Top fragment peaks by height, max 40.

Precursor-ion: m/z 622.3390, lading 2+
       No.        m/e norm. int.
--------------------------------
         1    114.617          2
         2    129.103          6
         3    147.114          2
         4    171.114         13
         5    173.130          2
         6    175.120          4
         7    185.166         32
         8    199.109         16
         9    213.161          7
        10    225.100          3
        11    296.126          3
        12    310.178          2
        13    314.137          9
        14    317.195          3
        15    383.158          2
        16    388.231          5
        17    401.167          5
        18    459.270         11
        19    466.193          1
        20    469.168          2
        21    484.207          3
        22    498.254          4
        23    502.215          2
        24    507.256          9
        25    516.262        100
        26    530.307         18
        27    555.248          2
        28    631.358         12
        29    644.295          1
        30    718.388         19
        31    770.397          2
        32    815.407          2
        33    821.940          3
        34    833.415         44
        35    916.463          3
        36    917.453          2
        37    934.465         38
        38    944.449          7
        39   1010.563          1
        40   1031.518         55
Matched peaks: 175.12: y1+ | 317.20: y3+ | 388.23: y4+ | 459.27: y5+ | 530.31: y6+ | 631.36: y7+ | 718.39: y8+ | 833.42: y9+ | 934.47: y10+ | 1031.52: y11+ | 516.26: y11++ | 213.16: b2+ | 815.41: y9-H2O+ | 507.26: y11-H2O++ | 185.17: a2+ | 171.11: int. PT-CO | 199.11: int. PT | 296.13: int. PTD-H2O | 314.14: int. PTD | 401.17: int. PTDS | 502.22: int. PTDST
Assignment: VIPTDSTAAAAAR
Posterior probability: 99%
Chemical formula: C52H90N16O19
Precursor error: +5.3 ppm
Intensity explained: 89%
Backbone bonds with an ion: 10 of 12

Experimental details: Experimental condition: material: cells; genotype: wild type; treatment: electron donor: ethanol; dose: 20 mM; medium: sulfate basal medium with cobalt and vitamin B12; time: mid-exponential phase. The digest was prepared with trypsin. The mass spectrometer used was Orbitrap Exploris 480, with HCD as the fragmentation method.